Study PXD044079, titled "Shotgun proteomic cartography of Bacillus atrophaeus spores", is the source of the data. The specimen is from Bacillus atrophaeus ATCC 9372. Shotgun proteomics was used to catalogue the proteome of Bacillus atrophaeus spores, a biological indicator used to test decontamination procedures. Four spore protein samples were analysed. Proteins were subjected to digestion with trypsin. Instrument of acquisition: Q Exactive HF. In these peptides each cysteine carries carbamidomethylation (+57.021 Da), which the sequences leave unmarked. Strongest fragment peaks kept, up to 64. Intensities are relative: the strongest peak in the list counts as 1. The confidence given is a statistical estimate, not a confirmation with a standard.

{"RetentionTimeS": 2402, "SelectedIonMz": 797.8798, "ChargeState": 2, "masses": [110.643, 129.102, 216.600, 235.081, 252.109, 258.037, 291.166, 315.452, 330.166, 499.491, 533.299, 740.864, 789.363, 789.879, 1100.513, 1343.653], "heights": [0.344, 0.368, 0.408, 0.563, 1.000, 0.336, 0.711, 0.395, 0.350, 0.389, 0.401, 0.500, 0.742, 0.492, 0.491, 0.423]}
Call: NHDKEFYQEIGSK (confidence 0.90)
Mods: none | Formula: C70H103N19O24 | Calculated monoisotopic mass: 1593.7423 Da | Protein match: General stress protein (BATR1942_20930, A0ABM5M4H7) | Location: 43-55 | Protein's organism: Bacillus atrophaeus | Precursor neutral mass: 1593.745 Da
Annotated peaks: y(1)-H2O = 129.102, b(2)-NH3 = 235.081, b(2) = 252.109, y(3) = 291.166, y(5) = 533.299, y(12)^2+ = 740.864, precursor-NH3^2+ = 789.363, y(9) = 1100.513, y(11) = 1343.653